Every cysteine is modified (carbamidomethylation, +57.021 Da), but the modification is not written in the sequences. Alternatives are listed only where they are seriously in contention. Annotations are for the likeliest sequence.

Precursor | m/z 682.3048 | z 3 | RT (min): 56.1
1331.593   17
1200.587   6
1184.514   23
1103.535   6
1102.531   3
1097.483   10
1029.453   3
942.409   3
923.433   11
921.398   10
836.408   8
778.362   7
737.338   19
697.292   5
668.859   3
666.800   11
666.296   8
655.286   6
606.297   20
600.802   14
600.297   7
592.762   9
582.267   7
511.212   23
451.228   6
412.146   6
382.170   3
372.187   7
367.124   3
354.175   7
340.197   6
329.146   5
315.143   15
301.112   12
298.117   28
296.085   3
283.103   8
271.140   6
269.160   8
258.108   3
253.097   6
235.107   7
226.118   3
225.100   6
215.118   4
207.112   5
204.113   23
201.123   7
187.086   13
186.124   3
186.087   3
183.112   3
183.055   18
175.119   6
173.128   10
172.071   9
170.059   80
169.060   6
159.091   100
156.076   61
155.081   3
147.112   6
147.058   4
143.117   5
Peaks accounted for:
156.076 → y1
269.160 → y2
340.197 → y3
606.297 → y5
737.338 → y6
836.408 → y7
923.433 → y8
315.143 → b2
451.228 → y4-H2O
226.118 → y4-H2O^2
921.398 → y16-NH3^2
298.117 → b2-NH3
301.112 → internal QGN(+0.98)
159.091 → W immonium
Best hit: WQQGN(+0.98)IFSCSVMHEALH
Match confidence: 0.85
Runners-up: WQQ(+0.98)GNIFSCSVMHEALH (0.15)
These differ only in where the modification sits.
Elemental formula: C89H129N25O27S2
Error: -0.3 ppm
Matched intensity: 41%
Cleavages seen: 8 of 16
Species: Homo sapiens
Residues whose order the peaks leave open: W1-Q2, Q3-C9, H13-E14

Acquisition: The sample derives from Homo sapiens. The sample: material: serum antibodies; extract: desmoglein affinity-purified (bound) fraction; method: LC-MS/MS, Q Exactive Plus. The spectra were recorded with HCD fragmentation.